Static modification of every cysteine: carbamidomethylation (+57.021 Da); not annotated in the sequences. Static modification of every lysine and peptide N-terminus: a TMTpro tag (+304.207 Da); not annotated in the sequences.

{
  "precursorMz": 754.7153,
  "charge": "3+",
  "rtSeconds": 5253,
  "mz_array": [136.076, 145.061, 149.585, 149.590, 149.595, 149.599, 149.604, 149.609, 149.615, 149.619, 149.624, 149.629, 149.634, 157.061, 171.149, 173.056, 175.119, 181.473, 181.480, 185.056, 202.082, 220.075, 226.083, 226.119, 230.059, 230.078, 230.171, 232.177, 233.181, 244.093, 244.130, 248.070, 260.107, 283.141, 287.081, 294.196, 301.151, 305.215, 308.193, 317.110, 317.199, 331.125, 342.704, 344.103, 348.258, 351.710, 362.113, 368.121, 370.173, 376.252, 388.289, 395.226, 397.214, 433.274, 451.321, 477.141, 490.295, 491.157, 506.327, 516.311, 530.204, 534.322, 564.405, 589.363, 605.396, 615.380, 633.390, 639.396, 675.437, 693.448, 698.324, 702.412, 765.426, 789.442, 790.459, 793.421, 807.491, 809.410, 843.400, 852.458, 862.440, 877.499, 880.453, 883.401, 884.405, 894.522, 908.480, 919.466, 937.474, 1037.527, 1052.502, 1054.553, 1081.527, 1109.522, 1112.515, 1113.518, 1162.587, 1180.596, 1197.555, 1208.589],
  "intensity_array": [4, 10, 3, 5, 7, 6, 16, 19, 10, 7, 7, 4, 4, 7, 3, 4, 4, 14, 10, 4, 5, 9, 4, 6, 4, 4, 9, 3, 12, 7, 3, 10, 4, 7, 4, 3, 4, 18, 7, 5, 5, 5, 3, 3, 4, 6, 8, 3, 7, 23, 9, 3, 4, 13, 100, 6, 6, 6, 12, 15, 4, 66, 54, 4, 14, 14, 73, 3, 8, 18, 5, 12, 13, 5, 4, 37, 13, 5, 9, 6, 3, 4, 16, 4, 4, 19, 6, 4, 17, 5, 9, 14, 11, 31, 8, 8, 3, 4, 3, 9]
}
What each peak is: 451.32 (y1), 564.41 (y2), 693.45 (y3), 807.49 (y4), 894.52 (y5), 1054.55 (y6), 376.25 (b1), 433.27 (b2), 534.32 (b3), 633.39 (b4), 793.42 (b5), 880.45 (b6), 937.47 (b7), 1052.50 (b8), 1109.52 (b9), 1208.59 (b10), 675.44 (y3-H2O), 790.46 (y4-NH3), 877.50 (y5-NH3), 1037.53 (y6-NH3), 516.31 (b3-H2O), 615.38 (b4-H2O), 862.44 (b6-H2O), 919.47 (b7-H2O), 348.26 (a1), 506.33 (a3), 605.40 (a4), 765.43 (a5), 852.46 (a6), 1081.53 (a9), 1180.60 (a10), 145.06 (int SG), 173.06 (int GN[Deamidated]), 202.08 (int SN), 220.08 (int CS-CO), 226.08 (int NE-H2O), 230.06 (int CS-H2O), 230.08 (int GN[Deamidated]G), 244.09 (int NE), 248.07 (int CS), 260.11 (int VC), 317.11 (int SGN[Deamidated]G), 331.13 (int SNE), 344.10 (int CSN-H2O), 362.11 (int CSN), 491.16 (int CSNE), 305.22 (whole tag)
Best hit: AGTVCSGN[Deamidated]GVCSNELK
How sure: very high
Modified residues: deamidation on N8 | Molecular formula: C80[13C]14H158N22[15N]4O33S2 | Explained intensity: 69% | Bond coverage: 15 of 15 | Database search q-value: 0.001 | Protein match: Disintegrin and metalloproteinase domain-containing protein 22 (Adam22, Q9R1V6) | Organism: Mus musculus | Measured neutral mass: 2261.124 Da

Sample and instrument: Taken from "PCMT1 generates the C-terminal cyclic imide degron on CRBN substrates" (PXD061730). The study covers Homo sapiens and Mus musculus. Experimental condition: run type: fraction series; material: hippocampus; tmt channels: wild type and Crbn knockout mice (4 each); fraction: 4. Digestion: trypsin. Measured on Orbitrap Eclipse (HCD).